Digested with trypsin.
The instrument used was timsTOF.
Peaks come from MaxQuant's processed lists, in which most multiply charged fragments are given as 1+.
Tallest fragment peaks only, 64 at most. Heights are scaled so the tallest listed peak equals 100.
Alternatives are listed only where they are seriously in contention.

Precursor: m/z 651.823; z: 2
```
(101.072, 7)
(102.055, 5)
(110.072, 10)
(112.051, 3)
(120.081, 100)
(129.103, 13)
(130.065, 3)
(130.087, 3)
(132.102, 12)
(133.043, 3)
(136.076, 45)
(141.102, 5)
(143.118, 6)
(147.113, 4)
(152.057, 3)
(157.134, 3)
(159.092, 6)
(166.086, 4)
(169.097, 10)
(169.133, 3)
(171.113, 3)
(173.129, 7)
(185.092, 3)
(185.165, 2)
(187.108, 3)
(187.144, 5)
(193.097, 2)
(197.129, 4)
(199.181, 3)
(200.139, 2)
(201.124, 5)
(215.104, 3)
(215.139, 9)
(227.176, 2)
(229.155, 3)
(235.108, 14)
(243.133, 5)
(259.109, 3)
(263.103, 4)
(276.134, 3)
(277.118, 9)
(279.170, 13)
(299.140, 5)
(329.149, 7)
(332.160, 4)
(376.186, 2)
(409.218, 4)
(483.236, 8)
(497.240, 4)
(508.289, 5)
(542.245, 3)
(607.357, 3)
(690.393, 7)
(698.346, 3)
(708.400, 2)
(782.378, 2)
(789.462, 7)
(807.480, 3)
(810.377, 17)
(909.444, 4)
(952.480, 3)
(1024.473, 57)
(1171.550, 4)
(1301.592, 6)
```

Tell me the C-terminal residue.
Residue: leucine or isoleucine (L/I).

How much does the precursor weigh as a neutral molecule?
In daltons, 1301.631, from (m/z − 1.00728) × 2.

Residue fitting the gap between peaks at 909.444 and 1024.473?
Here the gap is 115.029, a match for aspartate (D) with its residue mass of 115.027.

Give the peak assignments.
132.10 y1 +L; 279.17 y2 +F; 483.24 b3 +YYR; 810.38 b6 +PTE; 909.44 b7 +V; 1024.47 b8 +D; 1171.55 b9 +F; 376.19 y3-H2O; 332.16 b5-H2O^2; 299.14 a2; 782.38 a6; 187.11 VD-CO internal; 215.10 VD internal; 235.11 DF-CO internal; 263.10 DF internal; 542.25 PTEVD internal; 102.06 immonium E; 120.08 immonium F; 136.08 immonium Y

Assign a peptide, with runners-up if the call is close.
YYRPTEVDFL, probability 98%

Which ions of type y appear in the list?
y1 and y2.

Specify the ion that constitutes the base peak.
m/z 120.081 is identified as immonium F, representing the immonium ion of phenylalanine.

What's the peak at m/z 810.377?
The ion b6 gives the peak at m/z 810.377; it corresponds to the first 6 residues (YYRPTE), charge 1+.

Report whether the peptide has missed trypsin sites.
No.